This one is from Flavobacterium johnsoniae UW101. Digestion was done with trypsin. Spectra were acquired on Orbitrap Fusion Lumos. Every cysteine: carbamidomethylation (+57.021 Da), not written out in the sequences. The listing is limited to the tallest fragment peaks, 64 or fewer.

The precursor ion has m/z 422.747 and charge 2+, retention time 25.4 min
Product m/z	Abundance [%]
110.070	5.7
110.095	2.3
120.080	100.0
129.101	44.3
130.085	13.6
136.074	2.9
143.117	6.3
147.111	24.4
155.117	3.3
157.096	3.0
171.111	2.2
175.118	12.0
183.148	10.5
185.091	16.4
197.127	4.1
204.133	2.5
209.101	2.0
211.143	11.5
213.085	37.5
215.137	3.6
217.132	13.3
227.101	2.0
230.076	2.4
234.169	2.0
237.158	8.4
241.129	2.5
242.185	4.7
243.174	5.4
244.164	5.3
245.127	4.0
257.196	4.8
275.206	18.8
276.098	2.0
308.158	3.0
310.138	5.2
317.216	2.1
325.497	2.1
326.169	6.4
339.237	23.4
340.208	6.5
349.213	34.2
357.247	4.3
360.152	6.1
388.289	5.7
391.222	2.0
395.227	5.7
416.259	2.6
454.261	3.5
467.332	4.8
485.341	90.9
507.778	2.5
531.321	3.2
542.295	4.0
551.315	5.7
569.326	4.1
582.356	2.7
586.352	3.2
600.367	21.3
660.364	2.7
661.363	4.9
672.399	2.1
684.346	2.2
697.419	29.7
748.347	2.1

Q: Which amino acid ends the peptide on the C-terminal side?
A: K (lysine).

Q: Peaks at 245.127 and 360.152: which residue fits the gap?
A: The residue mass of aspartate (D) is 115.027, which matches the gap of 115.025.

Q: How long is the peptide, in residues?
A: Residue count: 7.

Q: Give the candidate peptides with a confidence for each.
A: FPDPLKK (confident, 99%)

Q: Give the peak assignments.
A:
120.080,Imm-F
129.101,y1-H2O+
130.085,y1-NH3+
147.111,y1+
183.148,PL-CO internal
185.091,PD-CO internal
211.143,PL internal
213.085,PD internal
217.132,a2+
242.185,LK internal
243.174,y4++
245.127,b2+
257.196,y2-H2O+
275.206,y2+
310.138,PDP internal
326.169,DPL internal
339.237,PLK internal
340.208,y6-H2O++
349.213,y6++
360.152,b3+
388.289,y3+
454.261,DPLK internal
467.332,y4-H2O+
485.341,y4+
551.315,PDPLK internal
582.356,y5-H2O+
600.367,y5+
697.419,y6+

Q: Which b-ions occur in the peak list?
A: b2 and b3.

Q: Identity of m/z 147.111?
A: The peak at m/z 147.111 comes from y1+, that is, the last residue (K), charge 1+.